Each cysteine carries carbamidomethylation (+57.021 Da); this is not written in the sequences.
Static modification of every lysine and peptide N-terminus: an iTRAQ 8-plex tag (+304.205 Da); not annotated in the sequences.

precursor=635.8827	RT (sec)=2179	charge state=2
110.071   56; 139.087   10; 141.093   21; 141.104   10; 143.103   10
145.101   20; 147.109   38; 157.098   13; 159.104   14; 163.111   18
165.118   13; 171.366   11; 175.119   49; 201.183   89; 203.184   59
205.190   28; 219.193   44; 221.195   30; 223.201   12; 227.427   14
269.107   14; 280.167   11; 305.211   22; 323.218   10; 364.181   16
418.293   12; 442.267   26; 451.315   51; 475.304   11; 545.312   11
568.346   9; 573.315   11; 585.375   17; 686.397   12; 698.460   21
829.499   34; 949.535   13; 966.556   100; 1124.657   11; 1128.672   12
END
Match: HMLPTVLR
Certainty: fairly confident
Modifications: only the fixed ones | Precursor mass error: -2.0 ppm | Bonds covered: 4 of 7 | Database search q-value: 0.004 | Protein's organism: Capra hircus | Observed mass: 1269.751 Da | Residues the ladder does not order: P4-L7
Peaks accounted for: imm. H = 110.071; y1 = 175.119; cleaved tag = 305.211; b1 = 442.267; a2 = 545.312; y5-NH3 = 568.346; b2 = 573.315; y5 = 585.375; b3 = 686.397; y6 = 698.460; y7 = 829.499

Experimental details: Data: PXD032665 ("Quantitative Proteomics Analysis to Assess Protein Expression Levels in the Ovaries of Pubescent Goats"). Material from Capra hircus was analysed. The peptides come from proteins digested with trypsin. Acquisition instrument: Q Exactive HF.